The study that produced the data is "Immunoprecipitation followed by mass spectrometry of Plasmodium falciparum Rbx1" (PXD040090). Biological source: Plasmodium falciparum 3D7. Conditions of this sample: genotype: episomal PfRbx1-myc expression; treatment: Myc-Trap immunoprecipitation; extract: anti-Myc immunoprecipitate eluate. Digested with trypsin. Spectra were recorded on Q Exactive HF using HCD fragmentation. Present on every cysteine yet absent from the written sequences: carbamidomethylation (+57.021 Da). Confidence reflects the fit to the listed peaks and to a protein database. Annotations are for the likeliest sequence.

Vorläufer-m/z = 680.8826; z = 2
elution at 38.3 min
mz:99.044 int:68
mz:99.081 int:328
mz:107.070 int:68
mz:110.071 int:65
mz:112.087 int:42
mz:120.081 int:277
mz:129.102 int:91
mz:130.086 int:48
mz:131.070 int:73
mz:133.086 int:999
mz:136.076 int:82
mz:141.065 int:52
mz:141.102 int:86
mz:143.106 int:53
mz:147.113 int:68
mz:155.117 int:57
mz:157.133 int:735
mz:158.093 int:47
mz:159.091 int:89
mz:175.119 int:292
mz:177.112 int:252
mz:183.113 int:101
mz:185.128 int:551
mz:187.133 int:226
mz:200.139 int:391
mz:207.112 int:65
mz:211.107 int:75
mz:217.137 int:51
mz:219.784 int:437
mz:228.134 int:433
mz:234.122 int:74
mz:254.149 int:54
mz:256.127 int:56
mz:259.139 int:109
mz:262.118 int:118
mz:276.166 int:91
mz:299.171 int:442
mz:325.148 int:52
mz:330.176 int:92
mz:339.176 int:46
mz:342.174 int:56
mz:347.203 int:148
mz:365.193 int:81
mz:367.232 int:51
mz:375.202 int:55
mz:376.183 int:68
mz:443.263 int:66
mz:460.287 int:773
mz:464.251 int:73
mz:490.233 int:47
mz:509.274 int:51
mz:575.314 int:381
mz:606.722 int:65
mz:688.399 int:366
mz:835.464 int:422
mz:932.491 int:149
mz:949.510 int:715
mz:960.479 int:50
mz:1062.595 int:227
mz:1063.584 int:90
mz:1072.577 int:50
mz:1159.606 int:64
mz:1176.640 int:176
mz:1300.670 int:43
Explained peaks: 175.119 y1+ | 276.166 y2+ | 347.203 y3+ | 460.287 y4+ | 575.314 y5+ | 688.399 y6+ | 835.464 y7+ | 949.510 y8+ | 1062.595 y9+ | 1176.640 y10+ | 185.128 b2+ | 299.171 b3+ | 158.093 y1-NH3+ | 259.139 y2-NH3+ | 330.176 y3-NH3+ | 443.263 y4-NH3+ | 932.491 y8-NH3+ | 1159.606 y10-NH3+ | 509.274 b5-NH3+ | 157.133 a2+ | 200.139 int LN-CO | 228.134 int LN | 234.122 int NF-CO | 262.118 int NF | 342.174 int NLN | 375.202 int LNF | 490.233 int NFID | 112.087 R-NH3 immonium | 120.081 F immonium
Ranked matches:
- ALNLNFIDLATR (99%)
Precursor mass error: -0.3 ppm; Matched intensity: 64%; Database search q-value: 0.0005; Species: Plasmodium falciparum; Precursor neutral mass: 1359.751 Da; Residues the ladder does not order: A1-L2